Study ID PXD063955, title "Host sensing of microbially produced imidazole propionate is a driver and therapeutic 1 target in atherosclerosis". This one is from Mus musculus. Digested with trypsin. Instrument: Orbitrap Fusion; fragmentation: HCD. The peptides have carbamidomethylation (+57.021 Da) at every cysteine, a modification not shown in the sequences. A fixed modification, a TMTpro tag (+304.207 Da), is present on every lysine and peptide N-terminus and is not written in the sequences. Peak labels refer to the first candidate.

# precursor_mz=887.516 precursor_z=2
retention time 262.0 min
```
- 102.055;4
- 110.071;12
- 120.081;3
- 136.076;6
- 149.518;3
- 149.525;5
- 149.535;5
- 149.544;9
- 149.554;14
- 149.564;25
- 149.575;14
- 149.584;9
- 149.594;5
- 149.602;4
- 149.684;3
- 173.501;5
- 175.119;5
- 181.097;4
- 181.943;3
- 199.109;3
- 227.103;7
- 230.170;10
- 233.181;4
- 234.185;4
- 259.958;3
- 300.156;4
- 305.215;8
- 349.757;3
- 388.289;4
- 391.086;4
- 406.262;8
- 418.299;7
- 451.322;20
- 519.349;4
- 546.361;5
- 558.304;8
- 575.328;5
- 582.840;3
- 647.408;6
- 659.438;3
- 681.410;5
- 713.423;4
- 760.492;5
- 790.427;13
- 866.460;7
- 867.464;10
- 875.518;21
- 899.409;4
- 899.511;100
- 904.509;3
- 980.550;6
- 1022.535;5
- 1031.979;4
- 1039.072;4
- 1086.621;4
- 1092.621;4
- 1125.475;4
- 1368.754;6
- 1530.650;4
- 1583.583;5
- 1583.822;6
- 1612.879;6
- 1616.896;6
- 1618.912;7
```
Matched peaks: 175.119 -> y1, 575.328 -> y5, 899.511 -> y8, 1368.754 -> y12, 406.262 -> b1, 519.349 -> b2, 647.408 -> b3, 760.492 -> b4, 875.518 -> b5, 1086.621 -> b7, 558.304 -> y5-NH3, 120.081 -> Imm-F, 305.215 -> whole tag
ID: TLQLDPNIPGVFR
Estimated confidence: 0.99
Competing matches: none
Modifications: only the fixed ones
Calculated mass: 1773.0110 Da
Bond coverage: 8 of 12
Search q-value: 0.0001
Source protein: V-type proton ATPase 116 kDa subunit a 2 (Atp6v0a2, P15920)
Position in protein: 514-526